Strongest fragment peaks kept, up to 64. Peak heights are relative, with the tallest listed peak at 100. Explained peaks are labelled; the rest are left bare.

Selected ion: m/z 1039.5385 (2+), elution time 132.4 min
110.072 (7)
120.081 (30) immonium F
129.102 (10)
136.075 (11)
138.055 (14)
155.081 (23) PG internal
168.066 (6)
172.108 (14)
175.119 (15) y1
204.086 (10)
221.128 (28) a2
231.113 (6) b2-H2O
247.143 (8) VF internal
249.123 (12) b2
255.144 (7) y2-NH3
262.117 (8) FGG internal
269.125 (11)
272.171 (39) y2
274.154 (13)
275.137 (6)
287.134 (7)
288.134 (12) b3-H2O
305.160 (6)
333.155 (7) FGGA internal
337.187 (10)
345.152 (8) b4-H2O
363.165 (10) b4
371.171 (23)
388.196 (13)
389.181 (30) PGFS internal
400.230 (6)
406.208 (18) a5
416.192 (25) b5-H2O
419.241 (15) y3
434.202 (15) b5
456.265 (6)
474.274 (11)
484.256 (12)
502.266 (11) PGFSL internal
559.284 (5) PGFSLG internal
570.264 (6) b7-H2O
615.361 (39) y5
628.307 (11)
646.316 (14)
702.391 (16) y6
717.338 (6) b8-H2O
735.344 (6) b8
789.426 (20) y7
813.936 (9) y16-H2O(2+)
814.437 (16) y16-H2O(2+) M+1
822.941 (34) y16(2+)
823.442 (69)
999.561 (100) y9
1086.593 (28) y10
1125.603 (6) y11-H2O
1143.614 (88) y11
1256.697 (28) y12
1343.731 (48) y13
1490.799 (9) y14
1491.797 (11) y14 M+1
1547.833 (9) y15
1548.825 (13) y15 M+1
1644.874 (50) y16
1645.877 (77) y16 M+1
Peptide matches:
  TFGGAPGFSLGSPLSSPVFPR, probability 0.99
Molecular formula: C97H144N24O27; Calculated mass: 2077.0633 Da; Explained intensity: 77%; Cleavages seen: 16 of 20; Species: Mus musculus

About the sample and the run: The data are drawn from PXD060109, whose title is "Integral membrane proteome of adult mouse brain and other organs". Organism of origin: Mus musculus. Experimental condition: genotype: wild type; material: lung; extract: integral membrane fraction (carbonate-extracted); time: adult. Enzymatic digestion was performed using trypsin.